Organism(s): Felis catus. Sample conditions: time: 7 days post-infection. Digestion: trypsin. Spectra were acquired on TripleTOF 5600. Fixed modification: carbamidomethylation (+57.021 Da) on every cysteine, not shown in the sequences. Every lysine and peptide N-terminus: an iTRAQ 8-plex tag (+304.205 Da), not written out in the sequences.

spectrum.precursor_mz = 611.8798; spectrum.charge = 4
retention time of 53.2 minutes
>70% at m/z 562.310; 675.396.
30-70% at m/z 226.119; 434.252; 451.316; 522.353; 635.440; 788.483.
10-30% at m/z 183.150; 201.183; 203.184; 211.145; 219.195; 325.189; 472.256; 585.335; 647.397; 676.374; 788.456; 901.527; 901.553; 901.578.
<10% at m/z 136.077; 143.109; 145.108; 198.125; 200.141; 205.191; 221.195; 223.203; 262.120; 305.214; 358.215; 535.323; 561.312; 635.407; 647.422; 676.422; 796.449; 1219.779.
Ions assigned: 451.32 -> y1 +K, 522.35 -> y2 +A, 635.44 -> y3 +L, 1219.78 -> y8, 434.25 -> b1 +E, 562.31 -> b2 +Q, 675.40 -> b3 +L, 788.48 -> b4 +I, 901.58 -> b5 +I, 647.40 -> a3, 183.15 -> internal IP-CO, 198.13 -> internal PQ-CO, 211.15 -> internal IP, 226.12 -> internal PQ, 325.19 -> internal PQV, 472.26 -> internal PLFN, 535.32 -> internal PQVPL, 585.34 -> internal PLFNI, 305.21 -> cleaved tag
ID: EQLIIPQVPLFNILAK
Reliability: firm, 99%
Other contenders: none
PTMs: only the fixed ones
Explained intensity: 76%
Backbone bonds with an ion: 9 of 15
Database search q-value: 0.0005
From protein: ubiquitinyl hydrolase 1 (USP39, A0ABI7W4D2)
Location: 406-421
Protein's organism: Felis catus
Neutral mass: 2443.490 Da
Stretches of unproven order: P6-V8, P9-I13